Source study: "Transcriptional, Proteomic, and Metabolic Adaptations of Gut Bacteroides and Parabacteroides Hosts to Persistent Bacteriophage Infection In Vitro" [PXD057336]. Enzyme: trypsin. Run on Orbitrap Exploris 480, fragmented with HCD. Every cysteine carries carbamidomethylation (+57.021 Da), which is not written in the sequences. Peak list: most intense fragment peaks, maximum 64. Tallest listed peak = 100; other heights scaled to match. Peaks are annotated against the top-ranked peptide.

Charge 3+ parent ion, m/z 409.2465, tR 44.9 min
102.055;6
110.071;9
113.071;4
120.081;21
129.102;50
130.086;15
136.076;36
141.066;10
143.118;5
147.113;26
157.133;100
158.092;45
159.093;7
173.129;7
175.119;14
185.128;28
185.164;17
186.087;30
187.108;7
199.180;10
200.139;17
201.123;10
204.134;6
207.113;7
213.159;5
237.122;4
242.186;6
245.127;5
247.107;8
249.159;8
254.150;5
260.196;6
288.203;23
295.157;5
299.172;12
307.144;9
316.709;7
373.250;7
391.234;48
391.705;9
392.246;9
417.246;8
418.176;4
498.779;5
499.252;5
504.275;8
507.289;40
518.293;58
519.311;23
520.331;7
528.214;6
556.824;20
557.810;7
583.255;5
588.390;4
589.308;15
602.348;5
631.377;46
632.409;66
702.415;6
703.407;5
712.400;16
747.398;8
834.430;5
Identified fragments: 102.055 is imm(E), 129.102 is y1-H2O, 130.086 is y1-NH3, 147.113 is y1, 185.164 is a2, 187.108 is y2-NH3, 204.134 is y2, 213.159 is b2, 498.779 is y9-NH3++, 507.289 is y9++, 556.824 is y10++
Best match: IVVTRPELNGK
Estimated probability: 90%
Runners-up: n/a
Modified residues: none | Molecular formula: C54H96N16O16 | Monoisotopic mass: 1224.7190 Da | Explained intensity: 19% | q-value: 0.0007 | Stretches of unproven order: V3-N9
Probable second peptide in the scan: NAITELR/2 at m/z 408.73, with 175.119 is y1, 186.087 is b2, 288.203 is y2, 299.172 is b3, 417.246 is y3, 518.293 is y4, 631.377 is y5, 702.415 is y6